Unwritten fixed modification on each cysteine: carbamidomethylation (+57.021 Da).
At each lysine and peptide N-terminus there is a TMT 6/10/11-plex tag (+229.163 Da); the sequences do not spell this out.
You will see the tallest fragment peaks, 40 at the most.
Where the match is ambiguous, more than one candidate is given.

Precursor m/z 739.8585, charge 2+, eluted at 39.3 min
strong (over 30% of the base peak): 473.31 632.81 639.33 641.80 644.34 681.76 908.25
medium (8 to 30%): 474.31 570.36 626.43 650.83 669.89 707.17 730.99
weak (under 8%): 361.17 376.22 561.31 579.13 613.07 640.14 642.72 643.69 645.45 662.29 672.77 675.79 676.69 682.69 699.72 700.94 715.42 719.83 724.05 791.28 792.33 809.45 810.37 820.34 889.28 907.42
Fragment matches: y1 = 376.22 | y2 = 473.31 | b1 = 361.17 | b2 = 474.31 | b3 = 561.31 | y4-H3PO4 = 639.33 | y5-H3PO4 = 820.34 | y6-H3PO4 = 907.42 | b4-H3PO4 = 644.34 | b6-H3PO4 = 908.25 | precursor-H2O(2+) = 730.99 | y4-H3PO4 isotope = 640.14 | b4-H3PO4 isotope = 645.45
Candidates:
1. MIST(ph)PS(ph)PK [98%]
Modifications: phosphorylation on T4 and phosphorylation on S6 | Bonds covered: 5 of 7 | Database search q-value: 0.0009 | Source protein: Nuclear cap-binding protein subunit 3 (NCBP3, Q53F19) | Observed mass: 1477.702 Da | Residues whose order the peaks leave open: T4-S6

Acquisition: Derived from Homo sapiens. Digestion: trypsin. Mass spectrometer: Orbitrap Fusion Lumos. Fragmentation method: CID. Expect fragment mass errors of up to 0.5 m/z.